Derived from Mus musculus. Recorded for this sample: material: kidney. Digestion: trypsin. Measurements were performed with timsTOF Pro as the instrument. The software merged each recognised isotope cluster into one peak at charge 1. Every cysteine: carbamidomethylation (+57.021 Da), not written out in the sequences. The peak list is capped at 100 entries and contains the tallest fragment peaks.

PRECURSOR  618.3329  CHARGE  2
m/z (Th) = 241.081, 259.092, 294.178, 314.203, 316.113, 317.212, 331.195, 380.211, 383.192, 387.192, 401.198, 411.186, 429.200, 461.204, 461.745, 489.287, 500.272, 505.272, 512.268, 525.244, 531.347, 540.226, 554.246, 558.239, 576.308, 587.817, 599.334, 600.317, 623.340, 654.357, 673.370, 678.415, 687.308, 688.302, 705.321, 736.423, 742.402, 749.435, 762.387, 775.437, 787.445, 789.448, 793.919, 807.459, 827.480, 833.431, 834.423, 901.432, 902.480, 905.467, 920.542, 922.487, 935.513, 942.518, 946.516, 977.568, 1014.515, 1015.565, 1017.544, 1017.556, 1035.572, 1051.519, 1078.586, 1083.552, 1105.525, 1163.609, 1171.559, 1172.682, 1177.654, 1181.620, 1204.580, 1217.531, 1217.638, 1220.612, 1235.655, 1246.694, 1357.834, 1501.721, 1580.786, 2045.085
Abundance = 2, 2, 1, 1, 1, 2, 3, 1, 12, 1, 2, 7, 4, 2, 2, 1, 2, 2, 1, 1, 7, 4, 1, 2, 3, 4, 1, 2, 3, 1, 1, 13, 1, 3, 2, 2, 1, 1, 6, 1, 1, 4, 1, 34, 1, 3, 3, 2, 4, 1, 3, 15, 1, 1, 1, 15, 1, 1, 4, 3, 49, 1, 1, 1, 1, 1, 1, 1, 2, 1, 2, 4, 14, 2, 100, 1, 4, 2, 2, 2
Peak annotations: 317.21 (y(3) +IGK), 531.35 (y(4) +K[+86.0368]), 678.42 (y(5) +F), 807.46 (y(6) +E), 920.54 (y(7) +I), 977.57 (y(8) +G), 489.29 (y(8)++), 259.09 (b(2) +EE), 316.11 (b(3) +G), 429.20 (b(4) +I), 558.24 (b(5) +E), 705.32 (b(6) +F), 331.20 (y(5)-NH3++), 789.45 (y(6)-H2O), 241.08 (b(2)-H2O), 411.19 (b(4)-H2O), 540.23 (b(5)-H2O), 687.31 (b(6)-H2O), 901.43 (b(7)-H2O), 1014.52 (b(8)-H2O), 1235.66 (precursor)
Rank 1: EEGIEFK[+86.0368]IGK, 90%
Mods: hydroxyisobutyrylation on K7 | Theoretical neutral mass: 1234.6445 Da | Mass error: +5.4 ppm | Explained intensity: 52% | Bond coverage: 6 of 9 | From protein: Dihydrolipoyl dehydrogenase, mitochondrial (Dld, O08749) | Protein's organism: Mus musculus | Measured neutral mass: 1234.651 Da